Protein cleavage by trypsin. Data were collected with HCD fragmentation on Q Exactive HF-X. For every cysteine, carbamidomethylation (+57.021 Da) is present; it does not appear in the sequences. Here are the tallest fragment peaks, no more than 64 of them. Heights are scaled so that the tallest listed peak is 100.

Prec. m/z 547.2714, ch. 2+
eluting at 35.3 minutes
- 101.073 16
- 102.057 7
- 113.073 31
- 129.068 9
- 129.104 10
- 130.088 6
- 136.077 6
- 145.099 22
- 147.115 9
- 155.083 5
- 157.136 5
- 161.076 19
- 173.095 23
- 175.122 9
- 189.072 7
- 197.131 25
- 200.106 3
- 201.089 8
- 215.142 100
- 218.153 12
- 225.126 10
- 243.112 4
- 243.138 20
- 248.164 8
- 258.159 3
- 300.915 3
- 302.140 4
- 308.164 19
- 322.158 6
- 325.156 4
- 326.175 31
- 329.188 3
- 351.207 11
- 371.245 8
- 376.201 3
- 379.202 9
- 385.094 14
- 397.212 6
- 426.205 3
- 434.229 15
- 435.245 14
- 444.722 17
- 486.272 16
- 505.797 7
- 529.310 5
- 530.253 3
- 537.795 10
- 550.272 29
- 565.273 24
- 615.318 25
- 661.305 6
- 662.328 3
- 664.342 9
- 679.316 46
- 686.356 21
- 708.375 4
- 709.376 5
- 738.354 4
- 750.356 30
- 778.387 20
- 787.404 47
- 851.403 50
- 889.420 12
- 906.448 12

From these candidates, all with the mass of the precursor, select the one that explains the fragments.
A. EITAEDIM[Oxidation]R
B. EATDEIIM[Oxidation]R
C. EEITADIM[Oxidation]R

Candidate A. The counts of b and y ions that match are 9 for A, 5 for B and 4 for C.

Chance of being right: 99%
Ion assignments: 175.122 (y1), 322.158 (y2), 435.245 (y3), 550.272 (y4), 679.316 (y5), 750.356 (y6), 851.403 (y7), 426.205 (y7(2+)), 243.138 (b2), 258.159 (y2-64), 371.245 (y3-64), 486.272 (y4-64), 615.318 (y5-64), 661.305 (y5-18), 686.356 (y6-64), 787.404 (y7-64), 225.126 (b2-18), 326.175 (b3-18), 397.212 (b4-18), 102.057 (a1), 215.142 (a2), 302.140 (int TAE)
Likely interfering peptide: GMQNVMSEAK [z=2] - 147.115 (y1), 189.072 (b2), 218.153 (y2), 434.229 (y4), 565.273 (y5), 664.342 (y6), 778.387 (y7), 906.448 (y8)